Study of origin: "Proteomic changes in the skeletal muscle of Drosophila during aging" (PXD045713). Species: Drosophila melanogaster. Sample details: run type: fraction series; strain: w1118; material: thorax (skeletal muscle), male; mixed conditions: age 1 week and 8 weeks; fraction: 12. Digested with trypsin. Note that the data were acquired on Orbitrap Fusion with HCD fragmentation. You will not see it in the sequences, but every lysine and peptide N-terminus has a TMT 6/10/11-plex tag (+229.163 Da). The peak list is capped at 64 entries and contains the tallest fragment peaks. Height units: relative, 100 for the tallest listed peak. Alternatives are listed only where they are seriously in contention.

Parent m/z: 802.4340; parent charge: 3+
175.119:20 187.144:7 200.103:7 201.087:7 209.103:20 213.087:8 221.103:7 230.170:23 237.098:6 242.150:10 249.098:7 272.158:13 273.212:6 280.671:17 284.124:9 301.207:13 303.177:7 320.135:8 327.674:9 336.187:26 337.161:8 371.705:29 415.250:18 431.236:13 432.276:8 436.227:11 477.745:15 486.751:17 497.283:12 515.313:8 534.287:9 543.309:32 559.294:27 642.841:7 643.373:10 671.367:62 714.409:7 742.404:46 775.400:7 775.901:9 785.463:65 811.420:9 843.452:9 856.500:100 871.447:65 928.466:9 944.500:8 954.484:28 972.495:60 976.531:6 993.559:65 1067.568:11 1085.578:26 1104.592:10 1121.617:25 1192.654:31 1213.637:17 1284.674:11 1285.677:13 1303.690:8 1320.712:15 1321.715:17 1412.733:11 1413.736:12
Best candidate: ANQQAETLQAQHALLQQQR
Chance of being right: 0.99
PTMs: only the fixed ones
Elemental formula: C98[13C]4H170N33[15N]O33
Monoisotopic mass: 2404.2774 Da
Precursor mass error: +1.1 ppm
Matched intensity: 81%
Cleavages seen: 17 of 18
Source protein: Golgi microtubule-associated protein, isoform D (Gmap, A0A4D6K5M0)
Position in protein: 1072-1090
Protein's organism: Drosophila melanogaster
Annotated peaks:
175.12: y1
200.10: internal-QA
201.09: internal-AE
209.10: internal-HA
230.17: tag ion
242.15: internal-LQ
273.21: a1
301.21: b1
303.18: y2
337.16: internal-AQH
415.25: b2
431.24: y3
497.28: y8++
515.31: a3
543.31: b3
559.29: y4
643.37: a4
671.37: b4
714.41: a5
742.40: b5
775.40: b12++
775.90: b12++ isotope
785.46: y6
843.45: a6
856.50: y7
871.45: b6
944.50: a7
954.48: b7-H2O
972.50: b7
976.53: y8-NH3
993.56: y8
1067.57: b8-H2O
1085.58: b8
1104.59: y9-NH3
1121.62: y9
1192.65: y10
1213.64: b9
1284.67: b10
1285.68: b10 isotope
1303.69: y11-NH3
1320.71: y11
1321.72: y11 isotope
1412.73: b11
1413.74: b11 isotope